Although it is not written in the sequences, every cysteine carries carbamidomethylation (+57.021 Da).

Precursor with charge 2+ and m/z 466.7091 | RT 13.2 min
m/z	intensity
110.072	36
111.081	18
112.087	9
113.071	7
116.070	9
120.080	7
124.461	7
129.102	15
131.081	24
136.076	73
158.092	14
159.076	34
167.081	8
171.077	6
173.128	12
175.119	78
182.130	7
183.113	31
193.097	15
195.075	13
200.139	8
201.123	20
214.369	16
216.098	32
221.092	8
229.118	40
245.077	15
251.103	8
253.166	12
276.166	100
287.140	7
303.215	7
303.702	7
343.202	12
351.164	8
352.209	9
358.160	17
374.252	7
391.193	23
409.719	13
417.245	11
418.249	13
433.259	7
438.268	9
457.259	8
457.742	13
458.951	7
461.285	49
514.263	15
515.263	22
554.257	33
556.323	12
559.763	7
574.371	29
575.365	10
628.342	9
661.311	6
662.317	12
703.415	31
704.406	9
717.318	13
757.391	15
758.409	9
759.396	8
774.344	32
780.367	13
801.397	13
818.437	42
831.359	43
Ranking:
1. TGGYYDTR, 99%
Mods: none | Chemical formula: C40H57N11O15 | Calculated mass: 931.4036 Da | Mass error: +0.1 ppm | Matched intensity: 39% | Cleavages seen: 7 of 7 | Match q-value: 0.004 | Organism: Homo sapiens | Measured neutral mass: 931.404 Da | Order not fixed by the main ion series: none
Peak labels: 276.166 (y(2)) | 175.119 (y(1)) | 136.076 (immonium Y) | 831.359 (y(7)) | 159.076 (b(2)) | 554.257 (y(4)) | 216.098 (b(3)) | 774.344 (y(6)) | 131.081 (a(2)) | 391.193 (y(3)) | 158.092 (y(1)-NH3) | 717.318 (y(5)) | 112.087 (immonium R-NH3)

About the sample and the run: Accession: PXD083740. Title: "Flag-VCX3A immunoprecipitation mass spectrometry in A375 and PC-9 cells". This sample is of Homo sapiens origin. Protein digestion was performed with trypsin. Fragment spectra were generated by HCD and measured on Q Exactive HF.